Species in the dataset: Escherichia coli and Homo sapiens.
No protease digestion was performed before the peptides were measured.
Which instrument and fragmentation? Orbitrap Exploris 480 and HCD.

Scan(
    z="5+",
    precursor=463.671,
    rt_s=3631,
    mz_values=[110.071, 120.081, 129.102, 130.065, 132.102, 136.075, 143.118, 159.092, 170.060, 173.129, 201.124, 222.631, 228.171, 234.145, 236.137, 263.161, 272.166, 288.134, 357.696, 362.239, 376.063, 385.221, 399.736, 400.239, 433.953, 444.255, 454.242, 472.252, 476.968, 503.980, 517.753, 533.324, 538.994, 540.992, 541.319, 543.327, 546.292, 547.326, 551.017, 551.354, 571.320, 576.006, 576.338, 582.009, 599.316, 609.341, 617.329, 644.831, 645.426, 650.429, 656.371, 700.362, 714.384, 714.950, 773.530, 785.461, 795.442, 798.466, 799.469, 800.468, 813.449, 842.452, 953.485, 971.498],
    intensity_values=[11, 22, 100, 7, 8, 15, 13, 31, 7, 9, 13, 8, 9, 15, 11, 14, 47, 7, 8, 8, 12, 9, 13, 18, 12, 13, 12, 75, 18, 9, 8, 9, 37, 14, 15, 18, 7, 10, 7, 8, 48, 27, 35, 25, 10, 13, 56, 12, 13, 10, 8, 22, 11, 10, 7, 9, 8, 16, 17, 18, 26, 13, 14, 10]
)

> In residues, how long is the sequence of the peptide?
A total of 20 residues.

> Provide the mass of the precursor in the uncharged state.
Evaluating 5 × (m/z − 1.00728) gives 2313.319 Da.

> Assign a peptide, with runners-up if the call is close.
{"LRDSVEWEGRSLLKALVKKS": 0.99}

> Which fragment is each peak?
* 472.25 = b4
* 571.32 = b5
* 538.99 = y14^3+
* 159.09 = Imm-W
* 582.01 = y15^3+
* 700.36 = b6
* 476.97 = y13^3+
* 543.33 = a5
* 799.47 = y14-17^2+
* 234.15 = y2
* 645.43 = y6
* 444.26 = a4
* 433.95 = y12^3+
* 454.24 = b4-18
* 650.43 = y12^2+
* 714.95 = y13^2+
* 385.22 = b3
* 362.24 = y3
* 773.53 = y7

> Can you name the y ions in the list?
y2, y3, y6, y7, y12, y13, y14 and y15.

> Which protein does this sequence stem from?
Elongator complex protein 5 (ELP5, Q8TE02, Homo sapiens), residues 14 to 33.